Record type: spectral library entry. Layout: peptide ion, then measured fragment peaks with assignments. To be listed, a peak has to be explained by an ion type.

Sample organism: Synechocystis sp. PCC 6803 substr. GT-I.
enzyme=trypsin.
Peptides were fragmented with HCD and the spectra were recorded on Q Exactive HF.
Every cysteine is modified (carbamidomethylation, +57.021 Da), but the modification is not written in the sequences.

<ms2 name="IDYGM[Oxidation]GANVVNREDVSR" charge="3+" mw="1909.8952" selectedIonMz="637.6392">
<masses>136.076 158.092 175.119 201.124 205.064 221.092 229.119 361.219 438.221 487.753 537.289 561.602 594.310 629.827 658.339 699.858 728.369 731.858 751.853 760.368 809.900 841.900 858.408 867.414 890.405 899.414</masses>
<heights>99.8 2.9 13.3 34.7 4.1 4.4 53.2 25.1 3.9 10.9 10.2 10.1 25.0 15.1 100.0 22.5 98.7 29.7 3.5 96.9 82.0 64.8 8.3 76.8 7.6 74.6</heights>
<assignment>"imm(Y)" "y1-NH3" "y1" "a2" "internal GM[Oxidation]" "internal YG" "b2" "y3" "y7^2+" "y8^2+" "y9^2+" "y15^3+" "y10^2+" "y11^2+" "y12^2+" "y13-CH4SO^2+" "y14-CH4SO^2+" "y13^2+" "y14-NH3^2+" "y14^2+" "y15-CH4SO^2+" "y15^2+" "y7-NH3" "y16-CH4SO^2+" "y16-H2O^2+" "y16^2+"</assignment>
</ms2>
Assignment confidence: confident

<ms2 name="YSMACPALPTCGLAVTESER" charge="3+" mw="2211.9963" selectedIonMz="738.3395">
<masses>157.134 169.097 171.113 175.119 185.129 199.108 251.103 282.181 329.128 331.144 341.128 359.138 364.133 382.143 391.194 416.160 453.180 520.236 529.244 600.281 613.211 621.284 651.312 660.317 716.858 720.353 781.301 791.389 876.373 894.385 904.472 961.495 1121.525 1222.573 1301.617 1309.538 1319.627</masses>
<heights>10.7 19.8 18.1 16.6 9.1 13.0 8.9 15.1 15.0 11.0 11.0 8.9 12.3 8.3 19.7 10.7 8.6 19.7 12.1 14.4 13.5 76.2 8.4 38.0 7.9 75.9 14.7 100.0 9.4 28.2 16.4 48.4 34.2 17.2 16.8 12.9 48.3</heights>
<assignment>"internal AL-CO" "internal PA" "internal GL" "y1" "internal AL" "internal PT" "b2" "internal PAL" "internal ACP" "internal CGL" "internal PTC-H2O" "internal PTC" "b3-H2O" "b3" "y3" "internal PTCG" "b4" "y4" "internal PTCGL" "internal PTCGLA" "b5" "y5" "y12-H2O^2+" "y12^2+" "y13^2+" "y6" "b7" "y7" "b8-H2O" "b8" "y8" "y9" "y10" "y11" "y12-H2O" "b12" "y12"</assignment>
</ms2>
Assignment confidence: confident

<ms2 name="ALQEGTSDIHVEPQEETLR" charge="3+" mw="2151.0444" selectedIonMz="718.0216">
<masses>157.134 175.119 185.128 230.114 242.150 258.108 313.187 389.251 436.727 518.293 619.312 647.335 675.855 776.883 827.407 846.915 855.918 872.447 911.435 920.439 975.463 975.958 984.470 1001.490 1100.558 1237.618</masses>
<heights>86.9 9.2 37.3 10.1 11.7 20.1 25.8 8.2 21.5 11.1 32.5 12.0 26.9 19.0 16.2 9.8 71.6 100.0 32.9 64.0 16.5 62.9 22.0 84.7 55.9 35.6</heights>
<assignment>"a2" "y1" "b2" "internal QE-CO" "internal LQ" "internal QE" "b3" "y3" "y7^2+" "y4" "y10^2+" "y5" "y11^2+" "y13^2+" "y14^2+" "y15-H2O^2+" "y15^2+" "y7" "y16-H2O^2+" "y16^2+" "y17-H2O^2+" "y17-NH3^2+" "y17^2+" "y8" "y9" "y10"</assignment>
</ms2>
Assignment confidence: confident

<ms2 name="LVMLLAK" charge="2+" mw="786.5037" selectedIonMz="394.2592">
<masses>72.082 84.081 86.097 104.053 129.102 130.087 147.113 157.134 185.129 185.165 200.140 213.160 217.137 218.150 227.175 231.116 245.132 298.212 331.234 344.200 358.216 429.254 444.318 457.286 575.359 674.426</masses>
<heights>24.9 2.3 100.0 4.2 5.6 2.1 8.5 1.3 1.7 74.8 3.0 17.6 6.7 19.5 1.6 2.8 13.8 1.9 15.6 5.0 11.3 3.8 8.8 1.5 24.5 2.7</heights>
<assignment>"imm(V)" "imm(K-NH3)" "imm(L/I)" "imm(M)" "y1-H2O" "y1-NH3" "y1" "internal LA-CO" "internal LA" "a2" "y2-H2O" "b2" "internal ML-CO" "y2" "internal LL" "internal VM" "internal ML" "internal LLA" "y3" "b3" "internal MLL" "internal MLLA" "y4" "b4" "y5" "y6"</assignment>
</ms2>
Assignment confidence: confident

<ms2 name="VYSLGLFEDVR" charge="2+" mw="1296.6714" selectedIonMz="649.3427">
<masses>120.081 136.076 173.129 175.119 201.124 235.144 251.103 258.145 263.139 274.187 332.160 350.171 389.214 518.258 665.325 778.409 835.431 948.515 1035.547 1198.613</masses>
<heights>8.0 82.5 13.2 17.1 9.7 84.1 6.8 7.0 36.8 57.1 27.4 25.0 6.4 8.1 32.8 17.8 84.8 27.1 100.0 8.5</heights>
<assignment>"imm(F)" "imm(Y)" "internal SL-CO" "y1" "internal SL" "a2" "internal YS" "internal SLG" "b2" "y2" "b3-H2O" "b3" "y3" "y4" "y5" "y6" "y7" "y8" "y9" "y10"</assignment>
</ms2>
Assignment confidence: confident

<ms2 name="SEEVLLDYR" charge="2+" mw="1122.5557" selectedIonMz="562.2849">
<masses>86.097 102.055 136.076 175.119 189.087 201.123 217.082 229.118 328.114 338.182 342.203 346.124 445.193 453.209 566.294 679.378 778.445 907.489</masses>
<heights>51.1 4.8 10.7 14.9 77.4 15.8 100.0 8.5 10.8 94.3 4.0 54.1 10.3 28.0 31.1 71.5 38.0 49.7</heights>
<assignment>"imm(L/I)" "imm(E)" "imm(Y)" "y1" "a2" "internal EV-CO" "b2" "internal EV" "b3-H2O" "y2" "internal EVL" "b3" "b4" "y3" "y4" "y5" "y6" "y7"</assignment>
</ms2>
Assignment confidence: confident